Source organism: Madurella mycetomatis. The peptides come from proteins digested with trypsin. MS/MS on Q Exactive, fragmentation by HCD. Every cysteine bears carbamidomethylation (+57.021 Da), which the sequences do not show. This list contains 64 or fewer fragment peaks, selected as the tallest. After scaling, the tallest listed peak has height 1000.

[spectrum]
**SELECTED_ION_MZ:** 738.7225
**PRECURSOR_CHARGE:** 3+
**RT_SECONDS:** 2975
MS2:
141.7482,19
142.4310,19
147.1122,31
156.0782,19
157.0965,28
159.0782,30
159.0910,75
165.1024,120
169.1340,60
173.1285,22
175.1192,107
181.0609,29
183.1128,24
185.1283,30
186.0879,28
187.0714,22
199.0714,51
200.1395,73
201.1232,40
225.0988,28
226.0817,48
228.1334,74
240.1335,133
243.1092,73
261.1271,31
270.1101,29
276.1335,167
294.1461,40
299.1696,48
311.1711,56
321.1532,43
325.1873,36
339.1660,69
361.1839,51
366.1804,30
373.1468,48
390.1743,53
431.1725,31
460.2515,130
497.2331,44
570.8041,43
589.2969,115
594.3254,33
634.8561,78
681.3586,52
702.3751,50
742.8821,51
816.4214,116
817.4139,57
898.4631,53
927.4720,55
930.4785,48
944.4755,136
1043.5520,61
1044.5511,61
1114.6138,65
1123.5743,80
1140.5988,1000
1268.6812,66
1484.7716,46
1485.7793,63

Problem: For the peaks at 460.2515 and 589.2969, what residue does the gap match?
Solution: Here the gap is 129.0454, a match for glutamate (E) with its residue mass of 129.0426.

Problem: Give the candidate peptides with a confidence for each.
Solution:
- GVFQNLASEKPVQNLEVGER, 0.99

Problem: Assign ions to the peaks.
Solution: 157.0965 is b_2, 159.0782 is int. AS, 175.1192 is y_1, 185.1283 is int. LA, 187.0714 is int. GE, 200.1395 is int. NL-CO, 228.1334 is int. NL, 243.1092 is int. QN, 276.1335 is int. FQ, 299.1696 is int. NLA, 325.1873 is int. PVQ, 361.1839 is y_3, 390.1743 is int. FQN, 460.2515 is y_4, 570.8041 is y_10++, 589.2969 is y_5, 634.8561 is y_11++, 681.3586 is int. PVQNLE, 702.3751 is y_6, 742.8821 is y_13++, 816.4214 is y_7, 817.4139 is b_8, 944.4755 is y_8, 1043.5520 is y_9, 1044.5511 is y_9 M+1, 1123.5743 is y_10-NH3, 1140.5988 is y_10, 1268.6812 is y_11, 1484.7716 is y_13, 1485.7793 is y_13 M+1

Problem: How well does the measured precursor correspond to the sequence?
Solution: We calculate m/z 738.7220, so the error is +0.7 ppm.

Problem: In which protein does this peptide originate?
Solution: Sulfite reductase [NADPH] subunit beta (MMYC01_205688, A0A175W523), residues 426 to 445.

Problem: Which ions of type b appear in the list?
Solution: b2 and b8.

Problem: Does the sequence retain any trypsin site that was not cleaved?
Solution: Zero.